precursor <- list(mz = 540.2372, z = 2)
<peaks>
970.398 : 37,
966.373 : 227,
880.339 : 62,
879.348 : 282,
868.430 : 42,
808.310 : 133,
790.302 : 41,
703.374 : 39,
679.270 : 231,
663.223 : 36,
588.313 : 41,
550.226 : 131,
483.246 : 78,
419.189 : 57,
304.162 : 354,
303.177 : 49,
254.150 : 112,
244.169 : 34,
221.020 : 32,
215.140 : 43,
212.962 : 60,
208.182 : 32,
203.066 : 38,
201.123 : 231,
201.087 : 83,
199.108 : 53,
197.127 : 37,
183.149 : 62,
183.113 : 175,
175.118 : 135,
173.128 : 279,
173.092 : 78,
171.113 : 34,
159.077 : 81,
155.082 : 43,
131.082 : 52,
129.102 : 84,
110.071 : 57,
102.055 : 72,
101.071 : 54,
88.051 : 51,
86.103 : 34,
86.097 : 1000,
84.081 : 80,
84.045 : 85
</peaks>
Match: LSAEEMDER
Match confidence: very strong
Close rivals: none in contention
Modifications: none; Elemental formula: C42H70N12O19S; Error: -0.2 ppm; Bonds covered: 8 of 8; Species: Bos taurus; Observed mass: 1078.460 Da; Residues whose order the peaks leave open: none
Marked peaks:
m/z 86.097: imm(L/I)
m/z 304.162: y2
m/z 879.348: y7
m/z 173.128: a2
m/z 679.270: y5
m/z 201.123: b2
m/z 966.373: y8
m/z 183.113: b2-H2O
m/z 175.118: y1
m/z 808.310: y6
m/z 550.226: y4
m/z 254.150: b3-H2O
m/z 84.045: imm(E-H2O)
m/z 201.087: int. AE
m/z 159.077: int. SA
m/z 173.092: int. AE-CO
m/z 102.055: imm(E)
m/z 419.189: y3
m/z 131.082: int. SA-CO
m/z 790.302: y6-H2O

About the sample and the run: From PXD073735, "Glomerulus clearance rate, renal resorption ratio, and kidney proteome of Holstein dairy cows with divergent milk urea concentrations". organism=Bos taurus. Experimental condition: strain: German Holstein; material: kidney cortex and medulla; medium: total mixed ration, 15% crude protein. The digest was prepared with trypsin. The experiment used Q Exactive HF as its mass spectrometer.